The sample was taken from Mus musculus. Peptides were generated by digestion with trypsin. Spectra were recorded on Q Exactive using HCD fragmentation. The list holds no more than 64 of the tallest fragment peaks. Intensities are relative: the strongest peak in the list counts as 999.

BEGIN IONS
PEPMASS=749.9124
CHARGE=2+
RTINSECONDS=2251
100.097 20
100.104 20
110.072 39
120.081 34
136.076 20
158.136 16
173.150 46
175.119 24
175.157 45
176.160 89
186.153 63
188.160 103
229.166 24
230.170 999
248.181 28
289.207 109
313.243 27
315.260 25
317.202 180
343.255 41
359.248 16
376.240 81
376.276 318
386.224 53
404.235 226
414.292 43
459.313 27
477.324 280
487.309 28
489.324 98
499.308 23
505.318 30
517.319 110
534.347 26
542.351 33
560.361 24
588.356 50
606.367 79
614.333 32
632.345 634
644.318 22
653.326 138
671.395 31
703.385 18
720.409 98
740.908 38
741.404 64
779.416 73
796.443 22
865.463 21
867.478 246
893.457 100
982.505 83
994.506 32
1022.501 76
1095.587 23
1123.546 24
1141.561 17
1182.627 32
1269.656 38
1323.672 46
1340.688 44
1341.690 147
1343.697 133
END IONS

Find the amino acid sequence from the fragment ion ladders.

The precursor sits at m/z 749.9124 with charge 2+, so the neutral mass is 1497.810 Da.

y series | from C-terminus | start H2O + H+ (19.018):
y1 376.276: +357.258 = K(+229.16)
y2 477.324: +101.048 = T
y3 606.367: +129.043 = E
y4 720.409: +114.042 = N
y5 867.478: +147.069 = F
y6 982.505: +115.027 = D
y7 1095.587: +113.082 = L/I
y8 1182.627: +87.040 = S
Spacing between the final y ion and MH+: 316.19 = S with the terminal +229.16

b-ion series, N-terminus onward, starting at 1.007 (a proton):
b1 317.202: +316.195 = S with the terminal +229.16
b2 404.235: +87.033 = S
b3 517.319: +113.084 = L/I
b4 632.345: +115.026 = D
b5 779.416: +147.071 = F
b6 893.457: +114.041 = N
b7 1022.501: +129.044 = E
b8 1123.546: +101.045 = T
Subtracting water and the last b ion from MH+: 357.26 = K(+229.16)

The peptide matched here is [TMT6plex]-SSLDFNETK[TMT6plex]; its mass is calculated as 1497.808 Da. The steps do not tell L from I, so the letters chosen there are not shown by the ladders.

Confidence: 0.99
Assignments:
y1	376.28
y2	477.32
y3	606.37
y4	720.41
y5	867.48
y6	982.51
y7	1095.59
y8	1182.63
b1	317.20
b2	404.24
b3	517.32
b4	632.35
b5	779.42
b6	893.46
b7	1022.50
b8	1123.55
y1-NH3	359.25
y2-H2O	459.31
y3-H2O	588.36
y4-NH3	703.39
b2-H2O	386.22
b3-H2O	499.31
b4-H2O	614.33
a1	289.21
a2	376.24
a3	489.32
a6	865.46
a7	994.51
precursor-H2O²⁺	740.91
precursor-NH3²⁺	741.40
imm. F	120.08
tag ion	230.17